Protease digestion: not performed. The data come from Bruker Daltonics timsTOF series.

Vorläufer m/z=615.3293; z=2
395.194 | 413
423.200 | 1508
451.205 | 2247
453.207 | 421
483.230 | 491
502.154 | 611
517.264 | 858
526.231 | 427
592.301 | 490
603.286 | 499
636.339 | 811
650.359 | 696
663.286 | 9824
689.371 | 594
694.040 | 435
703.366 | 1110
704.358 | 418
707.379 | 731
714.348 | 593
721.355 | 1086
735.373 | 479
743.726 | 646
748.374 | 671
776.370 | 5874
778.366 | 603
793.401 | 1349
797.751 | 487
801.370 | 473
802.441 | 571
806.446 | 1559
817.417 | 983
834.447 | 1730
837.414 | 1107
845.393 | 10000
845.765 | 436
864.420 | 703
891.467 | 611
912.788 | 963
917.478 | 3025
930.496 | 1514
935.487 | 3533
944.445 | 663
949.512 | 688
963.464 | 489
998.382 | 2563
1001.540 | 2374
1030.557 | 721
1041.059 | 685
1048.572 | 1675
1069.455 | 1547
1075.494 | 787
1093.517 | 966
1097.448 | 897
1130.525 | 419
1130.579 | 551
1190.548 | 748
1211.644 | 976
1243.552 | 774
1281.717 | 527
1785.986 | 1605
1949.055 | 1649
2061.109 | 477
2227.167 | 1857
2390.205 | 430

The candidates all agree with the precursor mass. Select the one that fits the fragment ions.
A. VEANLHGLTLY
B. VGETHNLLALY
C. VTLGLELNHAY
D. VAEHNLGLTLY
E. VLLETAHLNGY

A, that is, VEANLHGLTLY. Match counts for b and y ions: 8 for A, 3 for B, 2 for C, 6 for D and 3 for E.

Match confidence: 0.99
Marked peaks: y6 at 703.366; y8 at 930.496; y9 at 1001.540; y10 at 1130.579; b7 at 721.355; b8 at 834.447; b9 at 935.487; b10 at 1048.572; b8-NH3 at 817.417; b9-H2O at 917.478; b10-H2O at 1030.557; a8 at 806.446; y6 isotope at 704.358